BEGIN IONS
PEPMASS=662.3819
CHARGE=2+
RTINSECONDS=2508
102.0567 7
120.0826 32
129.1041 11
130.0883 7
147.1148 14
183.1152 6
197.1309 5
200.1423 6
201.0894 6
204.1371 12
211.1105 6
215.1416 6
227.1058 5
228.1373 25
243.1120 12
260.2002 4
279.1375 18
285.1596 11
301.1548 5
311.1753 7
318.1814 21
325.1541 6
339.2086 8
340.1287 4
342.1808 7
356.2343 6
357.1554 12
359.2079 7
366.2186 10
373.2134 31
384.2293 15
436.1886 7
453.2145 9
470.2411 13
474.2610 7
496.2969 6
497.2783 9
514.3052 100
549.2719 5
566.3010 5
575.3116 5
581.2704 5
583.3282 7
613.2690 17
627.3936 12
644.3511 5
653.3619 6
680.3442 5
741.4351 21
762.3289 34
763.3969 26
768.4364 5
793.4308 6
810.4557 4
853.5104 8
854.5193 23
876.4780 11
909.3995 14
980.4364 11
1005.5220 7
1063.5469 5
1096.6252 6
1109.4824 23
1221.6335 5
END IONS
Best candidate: LNNQLNIPVNGK (very high, 99%)
Mass error: +14.0 ppm; Share of listed intensity explained: 49%; Bond coverage: 9 of 11; Source protein: Ribonucleoside-diphosphate reductase (nrdE, A0AAW9JVT6); Location: 18-29; Protein's organism: Carnobacterium maltaromaticum
Fragment annotation:
147.1148	y1+
204.1371	y2+
318.1814	y3+
514.3052	y5+
627.3936	y6+
741.4351	y7+
854.5193	y8+
1096.6252	y10+
228.1373	b2+
342.1808	b3+
470.2411	b4+
583.3282	b5+
810.4557	b7+
129.1041	y1-H2O+
130.0883	y1-NH3+
301.1548	y3-NH3+
497.2783	y5-NH3+
211.1105	b2-NH3+
325.1541	b3-NH3+
453.2145	b4-NH3+
566.3010	b5-NH3+
680.3442	b6-NH3+
793.4308	b7-NH3+
200.1423	a2+
197.1309	internal-PV
243.1120	internal-NQ
311.1753	internal-PVN
357.1554	internal-NNQ

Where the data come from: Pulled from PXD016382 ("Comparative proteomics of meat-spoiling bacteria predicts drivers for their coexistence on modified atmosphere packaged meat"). Conditions of this sample: material: bacterial cells; medium: meat simulation medium; time: exponential growth phase. enzyme=trypsin. The instrument was Q Exactive HF-X, and the fragmentation method was HCD.